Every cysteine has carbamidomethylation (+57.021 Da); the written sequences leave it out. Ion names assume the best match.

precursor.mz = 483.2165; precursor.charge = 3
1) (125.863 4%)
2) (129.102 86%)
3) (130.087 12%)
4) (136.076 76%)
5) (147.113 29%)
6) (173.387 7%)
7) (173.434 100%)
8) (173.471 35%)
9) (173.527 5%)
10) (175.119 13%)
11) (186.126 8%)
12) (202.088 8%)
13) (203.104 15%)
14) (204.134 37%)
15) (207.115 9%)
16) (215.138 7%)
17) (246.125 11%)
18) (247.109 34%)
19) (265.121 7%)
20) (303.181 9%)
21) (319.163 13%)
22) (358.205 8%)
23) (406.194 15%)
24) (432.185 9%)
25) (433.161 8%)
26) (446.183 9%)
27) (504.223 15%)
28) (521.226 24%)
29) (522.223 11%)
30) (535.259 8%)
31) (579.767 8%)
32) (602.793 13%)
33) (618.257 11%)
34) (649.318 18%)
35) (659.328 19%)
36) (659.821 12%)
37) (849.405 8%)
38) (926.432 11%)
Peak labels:
- y1 +K, 147.113
- y2 +G, 204.134
- y3 +N(deam), 319.163
- y4 +S, 406.194
- y5 +D, 521.226
- y6 +K, 649.318
- y8 +NY, 926.432
- b4, 522.223
- y1-H2O, 129.102
- y1-NH3, 130.087
- y2-H2O, 186.126
- b5-H2O, 618.257
- imm(Y), 136.076
Leading candidate: QYTENYKDSN(deam)GK, 0.99
Mods: deamidation on N10; Precursor mass error: +0.9 ppm; Explained intensity: 48%; Backbone bonds with an ion: 7 of 11; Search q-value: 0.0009; Protein match: Uncharacterized protein (HMPREF0397_1798, D5RF13); Taxon: Fusobacterium nucleatum; Observed mass: 1446.628 Da; Residues the ladder does not order: Q1-E4, N5-Y6

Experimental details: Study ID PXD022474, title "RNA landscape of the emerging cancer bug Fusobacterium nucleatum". The sample was prepared from Fusobacterium nucleatum subsp. nucleatum ATCC 23726. The study maps the RNA landscape of Fusobacterium nucleatum and tests the regulatory sRNA FoxI by proteomics. Total protein or outer membrane fractions were analysed from bacteria carrying an empty vector, a FoxI overexpression plasmid, or a plasmid expressing the mutant FoxI-3C, with a gel region of interest analysed. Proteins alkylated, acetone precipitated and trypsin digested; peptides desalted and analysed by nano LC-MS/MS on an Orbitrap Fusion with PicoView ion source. Recorded for this sample: strain: ATCC 23726. enzyme=trypsin. Data were collected with HCD fragmentation on Orbitrap Fusion.